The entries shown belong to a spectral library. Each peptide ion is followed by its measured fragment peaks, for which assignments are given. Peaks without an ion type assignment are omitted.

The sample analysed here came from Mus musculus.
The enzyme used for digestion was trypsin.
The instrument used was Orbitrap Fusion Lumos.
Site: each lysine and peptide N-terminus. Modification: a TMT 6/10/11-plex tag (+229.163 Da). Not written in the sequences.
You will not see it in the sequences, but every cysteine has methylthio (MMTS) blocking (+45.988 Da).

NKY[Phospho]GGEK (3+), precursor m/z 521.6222
m/z=230.170 intensity=1000 ion=tag ion
m/z=316.218 intensity=75 ion=a1
m/z=344.213 intensity=202 ion=b1
m/z=351.239 intensity=197 ion=b2(2+)
m/z=376.275 intensity=263 ion=y1
m/z=472.754 intensity=95 ion=b3(2+)
m/z=488.963 intensity=810 ion=precursor-98(3+)
m/z=505.317 intensity=83 ion=y2
m/z=515.619 intensity=988 ion=precursor-18(3+)
m/z=529.775 intensity=97 ion=b5(2+)
m/z=562.339 intensity=122 ion=y3
m/z=594.296 intensity=300 ion=b6(2+)
m/z=610.328 intensity=234 ion=y6(2+)
m/z=619.361 intensity=227 ion=y4
m/z=862.389 intensity=168 ion=y5
Confidence in the match: 99%